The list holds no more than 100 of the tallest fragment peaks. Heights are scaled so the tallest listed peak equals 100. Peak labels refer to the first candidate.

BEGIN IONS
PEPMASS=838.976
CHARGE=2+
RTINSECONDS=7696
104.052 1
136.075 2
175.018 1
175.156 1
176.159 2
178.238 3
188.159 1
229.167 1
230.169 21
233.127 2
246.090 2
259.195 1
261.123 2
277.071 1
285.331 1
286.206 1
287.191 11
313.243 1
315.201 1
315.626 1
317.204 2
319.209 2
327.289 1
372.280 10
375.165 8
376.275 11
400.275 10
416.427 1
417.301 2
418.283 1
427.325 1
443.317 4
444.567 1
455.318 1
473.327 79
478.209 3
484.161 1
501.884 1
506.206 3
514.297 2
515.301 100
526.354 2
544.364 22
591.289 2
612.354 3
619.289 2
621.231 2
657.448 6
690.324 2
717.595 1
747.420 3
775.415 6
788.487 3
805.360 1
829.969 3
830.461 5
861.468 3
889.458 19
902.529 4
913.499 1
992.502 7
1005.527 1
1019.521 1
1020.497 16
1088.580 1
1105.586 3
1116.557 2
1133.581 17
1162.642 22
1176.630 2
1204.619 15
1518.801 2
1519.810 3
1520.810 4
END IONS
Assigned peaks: M immonium 104.052, Y immonium 136.075, cleaved tag 230.169, internal PY-CO 233.127, internal NM 246.090, a1 259.195, internal PY 261.123, b1 287.191, a2 372.280, internal PYN 375.165, y1 376.275, b2 400.275, y2-H2O 455.318, y2 473.327, internal PYNM 506.206, b3 515.301, y3-H2O 526.354, y3 544.364, b4 612.354, internal PYNML 619.289, y4 657.448, internal PYNMLA 690.324, a5 747.420, b5 775.415, y5 788.487, precursor-H2O++ 829.969, precursor-NH3++ 830.461, a6 861.468, b6 889.458, y6 902.529, a7 992.502, b7 1020.497, a8 1105.586, b8-NH3 1116.557, b8 1133.581, y8 1162.642, a9 1176.630, b9 1204.619
Peptide: [TMT6plex]-GLDPYNMLAPK[TMT6plex] [firm, 99%]
PTMs: a TMT 6/10/11-plex tag on the N-terminus and a TMT 6/10/11-plex tag on K11
Molecular formula: C71[13C]8H127N15[15N]2O20S
Calculated monoisotopic mass: 1675.9373 Da
Intensity explained: 88%
Bonds covered: 10 of 10
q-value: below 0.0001
Taxon: Felis catus
Stretches of unproven order: none

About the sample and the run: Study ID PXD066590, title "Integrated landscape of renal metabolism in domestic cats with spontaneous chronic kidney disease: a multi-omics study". Taxon: Felis catus. Conditions of this sample: material: kidney cortex. The peptides result from digestion with trypsin. The mass spectrometer was Orbitrap Fusion Lumos.